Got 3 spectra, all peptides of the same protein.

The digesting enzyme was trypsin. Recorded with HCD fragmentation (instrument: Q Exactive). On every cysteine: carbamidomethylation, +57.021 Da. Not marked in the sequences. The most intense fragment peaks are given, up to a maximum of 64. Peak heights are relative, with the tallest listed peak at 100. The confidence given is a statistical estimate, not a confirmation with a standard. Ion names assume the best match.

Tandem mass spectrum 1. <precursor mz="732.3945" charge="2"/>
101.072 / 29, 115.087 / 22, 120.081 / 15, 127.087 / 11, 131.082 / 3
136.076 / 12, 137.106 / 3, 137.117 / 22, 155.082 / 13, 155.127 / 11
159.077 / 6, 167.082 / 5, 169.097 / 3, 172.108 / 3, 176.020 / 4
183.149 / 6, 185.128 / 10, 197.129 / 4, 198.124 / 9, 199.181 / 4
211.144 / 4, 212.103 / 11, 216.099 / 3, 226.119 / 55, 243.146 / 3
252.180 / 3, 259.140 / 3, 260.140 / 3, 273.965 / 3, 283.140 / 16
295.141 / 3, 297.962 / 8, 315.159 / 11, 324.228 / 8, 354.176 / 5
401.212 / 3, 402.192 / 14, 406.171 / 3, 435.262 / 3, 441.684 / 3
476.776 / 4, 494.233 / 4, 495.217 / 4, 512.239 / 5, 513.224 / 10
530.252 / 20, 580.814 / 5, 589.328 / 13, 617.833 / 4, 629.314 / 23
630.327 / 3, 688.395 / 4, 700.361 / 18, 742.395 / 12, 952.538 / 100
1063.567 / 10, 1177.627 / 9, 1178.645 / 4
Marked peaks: 101.072 = imm Q, 127.087 = int(GP-CO), 131.082 = a(2)+, 137.117 = y(1)-H2O+, 155.082 = int(GP), 155.127 = y(1)+, 159.077 = b(2)+, 183.149 = int(PL-CO), 198.124 = int(PQ-CO), 211.144 = int(PL), 212.103 = b(3)-H2O+, 216.099 = int(QS), 226.119 = int(PQ), 283.140 = int(GPQ), 315.159 = y(2)+, 324.228 = int(PLL), 354.176 = int(AGPQ), 402.192 = y(3)+, 476.776 = y(8)++, 494.233 = b(6)-H2O+, 495.217 = b(6)-NH3+, 512.239 = b(6)+, 513.224 = y(4)-NH3+, 530.252 = y(4)+, 580.814 = y(10)-NH3++, 589.328 = y(10)++, 617.833 = y(11)++, 629.314 = y(5)+, 742.395 = y(6)+, 952.538 = y(8)+, 1063.567 = y(9)-NH3+, 1177.627 = y(10)+
Assignment: ASAGPQPLLVQSCK(+8) - 0.99

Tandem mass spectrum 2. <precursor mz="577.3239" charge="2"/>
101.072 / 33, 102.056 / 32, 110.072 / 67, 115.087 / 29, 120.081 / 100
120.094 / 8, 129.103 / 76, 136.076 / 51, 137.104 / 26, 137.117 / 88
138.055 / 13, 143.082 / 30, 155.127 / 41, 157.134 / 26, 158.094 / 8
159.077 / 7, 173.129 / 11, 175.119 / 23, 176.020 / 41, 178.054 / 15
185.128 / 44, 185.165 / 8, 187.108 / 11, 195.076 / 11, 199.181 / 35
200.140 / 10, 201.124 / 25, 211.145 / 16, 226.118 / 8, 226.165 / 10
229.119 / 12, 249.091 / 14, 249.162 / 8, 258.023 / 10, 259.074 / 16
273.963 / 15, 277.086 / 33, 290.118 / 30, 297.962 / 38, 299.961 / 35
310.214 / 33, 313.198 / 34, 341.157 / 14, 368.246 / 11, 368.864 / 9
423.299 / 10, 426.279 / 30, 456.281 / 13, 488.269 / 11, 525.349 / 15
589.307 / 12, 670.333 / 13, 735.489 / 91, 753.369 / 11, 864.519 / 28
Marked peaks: 102.056 = imm E, 115.087 = a(2)+, 137.117 = y(1)-H2O+, 143.082 = b(2)+, 155.127 = y(1)+, 226.118 = b(3)-CH4SO+, 226.165 = y(2)+, 290.118 = b(3)+, 310.214 = int(PIV), 313.198 = y(3)+, 368.246 = y(7)++, 423.299 = int(PIVI), 426.279 = y(4)+, 525.349 = y(5)+, 735.489 = y(7)+, 864.519 = y(8)+
Assignment: AAM(ox)EPIVISAK(+8) - 0.99

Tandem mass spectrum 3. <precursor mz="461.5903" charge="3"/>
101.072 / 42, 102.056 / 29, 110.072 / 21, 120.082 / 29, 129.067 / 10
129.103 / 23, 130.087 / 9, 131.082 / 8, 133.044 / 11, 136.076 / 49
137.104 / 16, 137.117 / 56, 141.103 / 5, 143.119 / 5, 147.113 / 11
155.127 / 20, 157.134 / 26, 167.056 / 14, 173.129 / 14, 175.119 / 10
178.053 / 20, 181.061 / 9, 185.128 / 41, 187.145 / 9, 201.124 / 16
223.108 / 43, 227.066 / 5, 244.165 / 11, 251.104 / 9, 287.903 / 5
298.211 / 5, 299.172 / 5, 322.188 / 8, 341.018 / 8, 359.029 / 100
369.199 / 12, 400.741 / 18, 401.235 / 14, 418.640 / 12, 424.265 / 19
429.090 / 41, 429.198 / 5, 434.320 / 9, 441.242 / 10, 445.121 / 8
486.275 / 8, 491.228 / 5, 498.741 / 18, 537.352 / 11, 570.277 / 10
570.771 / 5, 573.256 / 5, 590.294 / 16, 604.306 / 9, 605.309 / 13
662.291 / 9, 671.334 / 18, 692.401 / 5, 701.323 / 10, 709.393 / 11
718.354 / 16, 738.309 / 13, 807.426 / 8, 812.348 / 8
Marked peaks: 101.072 = imm Q, 136.076 = imm Y, 185.128 = y(1)+, 223.108 = y(3)-NH3++, 299.172 = y(2)+, 424.265 = b(4)+, 537.352 = b(5)+, 590.294 = y(4)+, 701.323 = y(5)-NH3+, 718.354 = y(5)+
Assignment: K(+8)STVLQQQYNR(+10) - 0.99

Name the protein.
Talin-1 (TLN1, Q9Y490, Homo sapiens).